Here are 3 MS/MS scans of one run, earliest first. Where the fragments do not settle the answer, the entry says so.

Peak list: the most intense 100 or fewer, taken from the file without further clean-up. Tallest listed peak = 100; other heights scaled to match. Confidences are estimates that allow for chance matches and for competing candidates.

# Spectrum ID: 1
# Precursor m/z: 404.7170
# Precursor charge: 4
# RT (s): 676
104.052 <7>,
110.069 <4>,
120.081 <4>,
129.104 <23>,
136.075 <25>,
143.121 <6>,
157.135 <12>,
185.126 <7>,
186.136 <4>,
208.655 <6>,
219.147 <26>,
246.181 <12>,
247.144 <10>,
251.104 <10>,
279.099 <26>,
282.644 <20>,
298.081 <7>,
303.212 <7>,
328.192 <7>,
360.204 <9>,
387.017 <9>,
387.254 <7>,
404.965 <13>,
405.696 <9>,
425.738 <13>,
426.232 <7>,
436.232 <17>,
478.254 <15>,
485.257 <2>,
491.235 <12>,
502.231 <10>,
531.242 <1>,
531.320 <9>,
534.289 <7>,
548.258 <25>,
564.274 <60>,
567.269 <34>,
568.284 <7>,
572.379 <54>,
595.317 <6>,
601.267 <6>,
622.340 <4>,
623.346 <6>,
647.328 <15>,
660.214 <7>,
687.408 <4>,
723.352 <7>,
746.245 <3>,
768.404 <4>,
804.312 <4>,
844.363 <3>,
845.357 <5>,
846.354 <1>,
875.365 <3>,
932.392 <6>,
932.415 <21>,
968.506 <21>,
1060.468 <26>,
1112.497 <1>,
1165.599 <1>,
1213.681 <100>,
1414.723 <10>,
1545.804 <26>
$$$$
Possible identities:
#1 ALEHYDDLKDIKR (prob. 90%)
Calculated mass: 1614.8366 Da; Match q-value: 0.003; Measured neutral mass: 1614.839 Da
Peak assignments: 110.069 immonium H | 136.075 immonium Y | 157.135 a2 | 185.126 b2 | 208.655 y3²⁺ | 303.212 y2 | 531.320 y4 | 844.363 b7 | 1165.599 y9 | 1414.723 y11-NH3
Further peaks fit a co-eluting peptide: HQGIMVGMGQR (3+), giving 491.235 y4 | 548.258 y5 | 567.269 b5 | 647.328 y6 | 723.352 b7

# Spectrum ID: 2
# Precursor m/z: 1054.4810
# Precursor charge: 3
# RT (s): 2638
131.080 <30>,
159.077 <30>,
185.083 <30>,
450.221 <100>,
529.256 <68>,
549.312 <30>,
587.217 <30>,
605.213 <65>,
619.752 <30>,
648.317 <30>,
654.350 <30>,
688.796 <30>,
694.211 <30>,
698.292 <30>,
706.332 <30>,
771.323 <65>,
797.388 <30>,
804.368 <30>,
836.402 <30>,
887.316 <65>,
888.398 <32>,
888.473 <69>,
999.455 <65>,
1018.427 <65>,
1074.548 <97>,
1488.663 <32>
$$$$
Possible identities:
#1 SAEDAMNWLFEHLEDADIDAPLEVSESK (prob. 60%)
Measured neutral mass: 3160.421 Da
Peak assignments: 131.080 a2 | 159.077 b2 | 450.221 y4 | 529.256 y10-NH3²⁺ | 587.217 b6-H2O | 605.213 b6 | 888.473 y8 | 1018.427 b9 | 1074.548 y10

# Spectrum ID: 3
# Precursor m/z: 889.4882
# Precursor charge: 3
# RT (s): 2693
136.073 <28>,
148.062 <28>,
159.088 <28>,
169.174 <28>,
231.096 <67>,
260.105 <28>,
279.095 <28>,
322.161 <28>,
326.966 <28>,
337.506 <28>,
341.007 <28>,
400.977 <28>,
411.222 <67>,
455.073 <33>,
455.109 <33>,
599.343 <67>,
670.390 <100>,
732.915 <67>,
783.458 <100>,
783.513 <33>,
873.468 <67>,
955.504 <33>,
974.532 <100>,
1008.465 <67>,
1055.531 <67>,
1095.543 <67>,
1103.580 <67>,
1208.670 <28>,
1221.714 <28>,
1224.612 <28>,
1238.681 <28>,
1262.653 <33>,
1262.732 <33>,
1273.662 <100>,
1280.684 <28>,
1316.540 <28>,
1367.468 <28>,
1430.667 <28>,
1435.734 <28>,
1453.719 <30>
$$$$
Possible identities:
#1 ALKEIDIPIAESIAVETVDDALAAAK (prob. 90%)
Calculated mass: 2665.4426 Da; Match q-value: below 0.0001; Measured neutral mass: 2665.443 Da
Peak assignments: 411.222 PIAE internal | 670.390 b6 | 732.915 b14²⁺ | 783.458 b7 | 873.468 y9 | 974.532 y10 | 1103.580 y11 | 1273.662 y13 | 1280.684 b12

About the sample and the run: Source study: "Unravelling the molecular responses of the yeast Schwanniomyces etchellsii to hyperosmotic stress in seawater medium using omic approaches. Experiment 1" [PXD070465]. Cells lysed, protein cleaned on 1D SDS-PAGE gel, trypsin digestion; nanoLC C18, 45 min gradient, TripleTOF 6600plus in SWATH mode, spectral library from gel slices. Experimental condition: organism: Schwanniomyces etchellsii; strain: CECT 11406; material: yeast cells. The peptides come from proteins digested with trypsin. Instrument of acquisition: TripleTOF 6600+.